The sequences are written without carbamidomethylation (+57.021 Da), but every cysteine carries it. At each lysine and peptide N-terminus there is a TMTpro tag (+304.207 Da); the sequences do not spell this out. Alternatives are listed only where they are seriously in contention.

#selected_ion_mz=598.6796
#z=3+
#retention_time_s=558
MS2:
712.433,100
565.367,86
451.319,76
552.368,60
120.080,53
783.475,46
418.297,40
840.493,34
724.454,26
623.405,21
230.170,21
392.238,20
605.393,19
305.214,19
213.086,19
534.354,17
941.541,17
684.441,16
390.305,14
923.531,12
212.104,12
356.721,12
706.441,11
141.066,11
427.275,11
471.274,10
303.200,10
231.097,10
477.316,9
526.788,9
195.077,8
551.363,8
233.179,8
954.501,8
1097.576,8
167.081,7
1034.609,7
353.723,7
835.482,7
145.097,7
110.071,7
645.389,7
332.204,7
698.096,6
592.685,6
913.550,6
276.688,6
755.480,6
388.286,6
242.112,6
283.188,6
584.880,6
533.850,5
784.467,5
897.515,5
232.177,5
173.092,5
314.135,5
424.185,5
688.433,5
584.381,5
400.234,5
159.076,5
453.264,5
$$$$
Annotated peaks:
451.319,y1+ +K
552.368,y2+ +T
276.688,y2++
623.405,y3+ +A
724.454,y4+ +T
418.297,b1+ +I
565.367,b2+ +F
712.433,b3+ +F
783.475,b4+ +A
840.493,b5+ +G
941.541,b6+ +T
534.354,y2-H2O+
605.393,y3-H2O+
303.200,y3-H2O++
706.441,y4-H2O+
353.723,y4-H2O++
835.482,y5-H2O+
923.531,b6-H2O+
390.305,a1+
684.441,a3+
755.480,a4+
913.550,a6+
897.515,prec++
141.066,internal-GT-H2O
145.097,internal-TA-CO
159.076,internal-GT
173.092,internal-TA
213.086,internal-TE-H2O
231.097,internal-TE
120.080,imm(F)
305.214,tag ion
Ranked matches:
1. IFFAGTETATK, probability 99%
PTMs: only the fixed ones | Formula: C71[13C]14H134N14[15N]4O23 | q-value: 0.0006 | Protein match: Amine oxidase [flavin-containing] A (MAOA, P21397) | Location: 430-440 | Protein's organism: Homo sapiens

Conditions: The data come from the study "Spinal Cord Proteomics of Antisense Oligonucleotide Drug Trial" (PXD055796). Sample: Homo sapiens. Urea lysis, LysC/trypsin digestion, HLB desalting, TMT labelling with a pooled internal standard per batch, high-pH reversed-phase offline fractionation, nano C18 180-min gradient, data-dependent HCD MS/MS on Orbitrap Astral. Sample conditions: run type: fraction series; material: spinal cord tissue; extract: high-pH reversed-phase peptide fraction; fraction: 24. Protein digestion was performed with trypsin. Setup: Orbitrap Astral, HCD.